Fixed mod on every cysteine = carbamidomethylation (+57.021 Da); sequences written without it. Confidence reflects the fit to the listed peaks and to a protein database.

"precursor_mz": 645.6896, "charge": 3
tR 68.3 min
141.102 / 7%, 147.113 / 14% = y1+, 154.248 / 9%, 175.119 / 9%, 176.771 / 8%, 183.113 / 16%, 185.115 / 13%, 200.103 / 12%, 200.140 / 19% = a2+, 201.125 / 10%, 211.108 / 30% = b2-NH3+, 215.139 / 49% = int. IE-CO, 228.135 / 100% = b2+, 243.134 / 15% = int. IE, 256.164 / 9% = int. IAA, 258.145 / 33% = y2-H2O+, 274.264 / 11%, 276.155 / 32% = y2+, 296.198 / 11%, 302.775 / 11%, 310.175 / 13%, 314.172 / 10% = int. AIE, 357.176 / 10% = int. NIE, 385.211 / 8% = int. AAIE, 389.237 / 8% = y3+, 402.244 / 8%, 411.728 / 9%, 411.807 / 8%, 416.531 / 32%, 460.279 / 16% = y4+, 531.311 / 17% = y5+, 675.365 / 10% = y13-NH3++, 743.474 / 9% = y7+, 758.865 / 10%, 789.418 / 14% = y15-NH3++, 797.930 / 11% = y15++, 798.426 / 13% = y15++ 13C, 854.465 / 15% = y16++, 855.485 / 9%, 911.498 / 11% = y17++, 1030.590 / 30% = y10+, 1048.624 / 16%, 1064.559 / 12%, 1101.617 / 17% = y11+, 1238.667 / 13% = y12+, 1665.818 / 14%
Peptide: INIEVQHASEAVIAAIEK
Certainty: secure
PTMs: none
Explained intensity: 67%
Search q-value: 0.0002
Species: Drosophila melanogaster
Observed mass: 1934.047 Da

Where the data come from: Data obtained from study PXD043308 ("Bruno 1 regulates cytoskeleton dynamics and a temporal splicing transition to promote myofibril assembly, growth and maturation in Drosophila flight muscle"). The sample analysed here came from Drosophila melanogaster. The sample: material: flight muscle. Digestion was done with trypsin. Instrument = Q Exactive HF; fragmentation = HCD.